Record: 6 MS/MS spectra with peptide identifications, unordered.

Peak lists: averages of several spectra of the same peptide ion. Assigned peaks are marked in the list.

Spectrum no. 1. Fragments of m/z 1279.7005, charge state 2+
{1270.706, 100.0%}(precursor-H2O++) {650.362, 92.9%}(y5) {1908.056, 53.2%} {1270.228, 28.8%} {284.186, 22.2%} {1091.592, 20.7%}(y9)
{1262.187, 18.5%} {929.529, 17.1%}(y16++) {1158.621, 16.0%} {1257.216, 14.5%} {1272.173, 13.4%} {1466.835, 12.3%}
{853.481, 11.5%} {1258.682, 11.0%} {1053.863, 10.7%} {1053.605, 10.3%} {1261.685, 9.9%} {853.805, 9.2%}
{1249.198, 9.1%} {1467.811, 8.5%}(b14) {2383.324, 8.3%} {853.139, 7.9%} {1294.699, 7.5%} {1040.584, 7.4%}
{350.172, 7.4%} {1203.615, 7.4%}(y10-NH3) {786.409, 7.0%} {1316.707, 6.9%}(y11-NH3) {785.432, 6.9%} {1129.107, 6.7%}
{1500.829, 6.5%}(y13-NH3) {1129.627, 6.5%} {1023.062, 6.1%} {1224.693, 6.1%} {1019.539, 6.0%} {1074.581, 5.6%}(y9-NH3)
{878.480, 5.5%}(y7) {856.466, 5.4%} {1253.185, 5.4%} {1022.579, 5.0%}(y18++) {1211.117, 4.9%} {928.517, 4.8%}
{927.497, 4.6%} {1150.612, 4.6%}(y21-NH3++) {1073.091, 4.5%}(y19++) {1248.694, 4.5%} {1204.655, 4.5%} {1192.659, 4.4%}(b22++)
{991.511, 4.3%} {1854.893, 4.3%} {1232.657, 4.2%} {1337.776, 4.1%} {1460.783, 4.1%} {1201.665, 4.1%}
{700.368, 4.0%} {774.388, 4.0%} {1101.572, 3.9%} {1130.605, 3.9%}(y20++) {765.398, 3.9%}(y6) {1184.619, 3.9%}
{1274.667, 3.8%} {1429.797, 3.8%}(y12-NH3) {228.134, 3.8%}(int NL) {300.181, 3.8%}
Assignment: LKGN[Deamidated]TGENLLALLEGRLDNVVYR - 85%
Elemental formula: C112H188N32O36; Calculated monoisotopic mass: 2557.3864 Da

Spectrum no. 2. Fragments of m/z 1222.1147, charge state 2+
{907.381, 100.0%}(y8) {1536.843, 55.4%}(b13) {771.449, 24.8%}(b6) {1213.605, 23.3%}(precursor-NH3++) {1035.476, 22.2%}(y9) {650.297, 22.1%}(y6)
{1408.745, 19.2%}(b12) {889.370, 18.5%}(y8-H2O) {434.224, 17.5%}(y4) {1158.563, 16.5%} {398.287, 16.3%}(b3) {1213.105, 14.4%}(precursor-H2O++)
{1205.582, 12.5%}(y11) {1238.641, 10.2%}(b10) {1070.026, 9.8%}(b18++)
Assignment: KIRFPEHC[Carbamidomethyl]GIGIKPC[Carbamidomethyl]SEEGTK - 90%
Elemental formula: C105H171N31O32S2; Calculated monoisotopic mass: 2442.2148 Da

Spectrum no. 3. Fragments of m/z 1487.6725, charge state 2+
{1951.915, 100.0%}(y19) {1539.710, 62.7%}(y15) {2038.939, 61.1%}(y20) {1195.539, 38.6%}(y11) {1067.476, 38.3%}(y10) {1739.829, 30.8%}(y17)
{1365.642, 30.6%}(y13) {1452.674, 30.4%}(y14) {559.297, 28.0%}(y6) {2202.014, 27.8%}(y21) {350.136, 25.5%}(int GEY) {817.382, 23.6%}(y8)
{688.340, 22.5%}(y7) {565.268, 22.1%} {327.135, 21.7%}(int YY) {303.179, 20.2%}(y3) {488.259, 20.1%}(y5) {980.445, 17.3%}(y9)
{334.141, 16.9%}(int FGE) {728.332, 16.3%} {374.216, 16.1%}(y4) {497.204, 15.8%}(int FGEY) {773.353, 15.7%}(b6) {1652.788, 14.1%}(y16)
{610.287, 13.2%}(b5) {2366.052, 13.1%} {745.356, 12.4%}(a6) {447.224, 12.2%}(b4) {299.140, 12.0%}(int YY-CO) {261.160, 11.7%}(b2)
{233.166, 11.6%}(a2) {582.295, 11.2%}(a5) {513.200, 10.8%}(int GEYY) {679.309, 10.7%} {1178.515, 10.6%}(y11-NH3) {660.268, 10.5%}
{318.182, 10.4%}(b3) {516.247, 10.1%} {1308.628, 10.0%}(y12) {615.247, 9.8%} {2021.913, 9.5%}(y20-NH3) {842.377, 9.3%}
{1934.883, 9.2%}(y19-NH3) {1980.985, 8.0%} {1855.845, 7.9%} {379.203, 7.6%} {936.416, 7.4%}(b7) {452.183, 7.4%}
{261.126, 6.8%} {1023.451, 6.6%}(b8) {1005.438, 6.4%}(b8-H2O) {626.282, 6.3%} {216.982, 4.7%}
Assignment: LFGEYYYSPDSLSSGIQSYEEANAGAR - 99%
Elemental formula: C132H188N32O47; Calculated monoisotopic mass: 2973.3305 Da

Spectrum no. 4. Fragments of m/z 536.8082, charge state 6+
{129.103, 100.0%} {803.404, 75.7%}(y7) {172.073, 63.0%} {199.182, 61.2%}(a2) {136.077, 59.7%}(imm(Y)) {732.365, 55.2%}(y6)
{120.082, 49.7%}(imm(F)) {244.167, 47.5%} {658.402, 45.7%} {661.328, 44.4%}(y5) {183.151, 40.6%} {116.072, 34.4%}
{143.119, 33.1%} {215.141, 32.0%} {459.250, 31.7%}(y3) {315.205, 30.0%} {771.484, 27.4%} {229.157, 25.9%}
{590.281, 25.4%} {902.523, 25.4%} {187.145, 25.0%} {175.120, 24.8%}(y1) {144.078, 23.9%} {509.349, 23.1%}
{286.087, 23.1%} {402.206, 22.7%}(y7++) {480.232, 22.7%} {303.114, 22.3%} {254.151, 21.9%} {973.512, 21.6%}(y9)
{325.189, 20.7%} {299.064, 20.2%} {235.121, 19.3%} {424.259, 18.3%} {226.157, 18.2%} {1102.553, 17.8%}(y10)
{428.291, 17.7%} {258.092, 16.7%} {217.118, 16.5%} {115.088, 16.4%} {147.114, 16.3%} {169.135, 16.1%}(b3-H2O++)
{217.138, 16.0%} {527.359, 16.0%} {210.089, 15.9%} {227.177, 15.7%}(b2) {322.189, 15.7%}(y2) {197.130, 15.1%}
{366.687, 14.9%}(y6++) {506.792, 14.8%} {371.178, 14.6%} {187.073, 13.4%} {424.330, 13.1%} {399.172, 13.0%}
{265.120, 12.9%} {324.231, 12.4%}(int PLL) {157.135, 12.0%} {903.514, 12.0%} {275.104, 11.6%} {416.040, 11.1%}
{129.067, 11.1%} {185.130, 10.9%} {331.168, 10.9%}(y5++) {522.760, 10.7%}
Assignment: LIKPLLGTLEYGLPHKNLIEGIAAAMHFR - 90%
Elemental formula: C150H243N39O37S; Calculated monoisotopic mass: 3214.8053 Da

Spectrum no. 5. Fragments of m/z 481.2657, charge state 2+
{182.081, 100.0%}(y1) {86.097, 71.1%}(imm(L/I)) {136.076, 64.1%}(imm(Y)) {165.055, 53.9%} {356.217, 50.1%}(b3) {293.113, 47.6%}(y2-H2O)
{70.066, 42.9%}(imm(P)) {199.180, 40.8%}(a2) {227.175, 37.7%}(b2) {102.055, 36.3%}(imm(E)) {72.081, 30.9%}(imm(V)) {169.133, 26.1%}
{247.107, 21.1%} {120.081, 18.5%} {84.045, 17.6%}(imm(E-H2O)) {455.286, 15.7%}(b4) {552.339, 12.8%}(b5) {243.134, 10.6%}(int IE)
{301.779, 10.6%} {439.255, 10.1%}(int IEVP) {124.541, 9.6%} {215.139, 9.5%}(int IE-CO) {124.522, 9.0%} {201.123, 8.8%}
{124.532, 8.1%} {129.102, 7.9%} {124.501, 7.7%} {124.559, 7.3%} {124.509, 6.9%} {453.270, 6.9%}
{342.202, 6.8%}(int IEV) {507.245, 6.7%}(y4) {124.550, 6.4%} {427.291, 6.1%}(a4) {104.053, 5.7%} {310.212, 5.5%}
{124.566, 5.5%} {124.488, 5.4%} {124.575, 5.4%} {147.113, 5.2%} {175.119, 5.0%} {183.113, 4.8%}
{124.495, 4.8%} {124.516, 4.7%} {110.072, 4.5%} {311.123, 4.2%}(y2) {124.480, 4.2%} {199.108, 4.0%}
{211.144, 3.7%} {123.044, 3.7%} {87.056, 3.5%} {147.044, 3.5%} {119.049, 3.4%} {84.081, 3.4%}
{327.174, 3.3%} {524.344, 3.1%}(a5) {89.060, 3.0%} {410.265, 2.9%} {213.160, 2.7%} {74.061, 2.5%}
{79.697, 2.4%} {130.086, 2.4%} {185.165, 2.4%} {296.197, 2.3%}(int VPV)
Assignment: LIEVPVEY - 99%
Elemental formula: C46H72N8O14; Calculated monoisotopic mass: 960.5168 Da

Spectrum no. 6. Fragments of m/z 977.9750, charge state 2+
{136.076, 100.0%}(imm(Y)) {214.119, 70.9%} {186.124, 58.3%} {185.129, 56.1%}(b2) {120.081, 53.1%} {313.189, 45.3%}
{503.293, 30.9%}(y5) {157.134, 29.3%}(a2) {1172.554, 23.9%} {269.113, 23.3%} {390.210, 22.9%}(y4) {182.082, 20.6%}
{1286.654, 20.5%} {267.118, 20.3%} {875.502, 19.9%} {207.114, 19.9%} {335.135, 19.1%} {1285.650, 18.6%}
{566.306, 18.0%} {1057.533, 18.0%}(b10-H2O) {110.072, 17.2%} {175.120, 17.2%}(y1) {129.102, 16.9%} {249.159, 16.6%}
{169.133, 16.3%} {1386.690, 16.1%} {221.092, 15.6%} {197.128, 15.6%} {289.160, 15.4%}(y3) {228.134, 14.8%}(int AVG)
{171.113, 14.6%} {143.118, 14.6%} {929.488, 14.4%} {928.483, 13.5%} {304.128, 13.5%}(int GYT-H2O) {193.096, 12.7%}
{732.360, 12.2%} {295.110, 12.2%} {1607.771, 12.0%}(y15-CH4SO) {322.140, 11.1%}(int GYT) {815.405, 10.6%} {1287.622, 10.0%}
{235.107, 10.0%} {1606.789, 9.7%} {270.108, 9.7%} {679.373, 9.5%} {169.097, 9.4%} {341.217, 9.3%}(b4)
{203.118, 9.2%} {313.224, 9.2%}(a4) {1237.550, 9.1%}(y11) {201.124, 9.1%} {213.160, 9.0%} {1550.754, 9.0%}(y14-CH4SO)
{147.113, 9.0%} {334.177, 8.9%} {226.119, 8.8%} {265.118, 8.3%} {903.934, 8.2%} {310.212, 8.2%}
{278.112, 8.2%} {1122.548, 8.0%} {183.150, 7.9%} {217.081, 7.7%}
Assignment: LAVGYTLDELM[Oxidation]N[Deamidated]DITGGR - 90%
Elemental formula: C83H135N21O31S; Calculated monoisotopic mass: 1953.9354 Da

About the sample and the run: The sample was taken from Escherichia coli. Peptide fragmentation: HCD.